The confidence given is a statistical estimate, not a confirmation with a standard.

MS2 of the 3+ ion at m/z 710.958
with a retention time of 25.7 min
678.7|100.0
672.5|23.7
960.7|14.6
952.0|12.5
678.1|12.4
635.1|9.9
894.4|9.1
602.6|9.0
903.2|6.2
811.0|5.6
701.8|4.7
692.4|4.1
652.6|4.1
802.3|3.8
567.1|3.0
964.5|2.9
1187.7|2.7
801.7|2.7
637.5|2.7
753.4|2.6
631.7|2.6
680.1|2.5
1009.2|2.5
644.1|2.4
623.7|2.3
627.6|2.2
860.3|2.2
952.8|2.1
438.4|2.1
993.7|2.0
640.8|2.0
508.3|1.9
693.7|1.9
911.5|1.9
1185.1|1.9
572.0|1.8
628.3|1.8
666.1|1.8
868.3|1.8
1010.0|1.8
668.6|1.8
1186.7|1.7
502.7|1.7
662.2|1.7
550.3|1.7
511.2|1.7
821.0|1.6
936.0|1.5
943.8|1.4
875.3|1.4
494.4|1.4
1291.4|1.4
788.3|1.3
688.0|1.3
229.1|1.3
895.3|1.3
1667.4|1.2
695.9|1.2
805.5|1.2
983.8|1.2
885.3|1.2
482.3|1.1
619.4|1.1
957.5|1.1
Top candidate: IDS[+79.9663]DDDEEKEGDEEKVAK, 0.99
Calculated mass: 2129.8525 Da; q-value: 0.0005; Protein match: Protein IWS1 homolog (Iws1, Q8C1D8); Protein's organism: Mus musculus; Order taken from the database: S3-D4, D6-E7, K9-E10, G11-K18
Peak identities: y8++ at 438.4, y10++ at 567.1, y11++ at 631.7, y13++ at 753.4, y14++ at 811.0, y16++ at 952.0, y16+++ at 635.1, y17++ at 1009.2, y16-H3PO4++ at 903.2, y16-H3PO4+++ at 602.6, y17-H3PO4++ at 960.7, precursor-H3PO4+++ at 678.7

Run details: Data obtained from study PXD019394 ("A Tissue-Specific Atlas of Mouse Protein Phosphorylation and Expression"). The sample was prepared from Mus musculus. Sample conditions: run type: fraction series; material: testis; extract: phosphopeptides, SCX-IMAC enrichment; fraction: 11. Digested with trypsin. The mass spectrometer used was LTQ Orbitrap, with CID as the fragmentation method. Fragment m/z values are accurate only to about 0.5.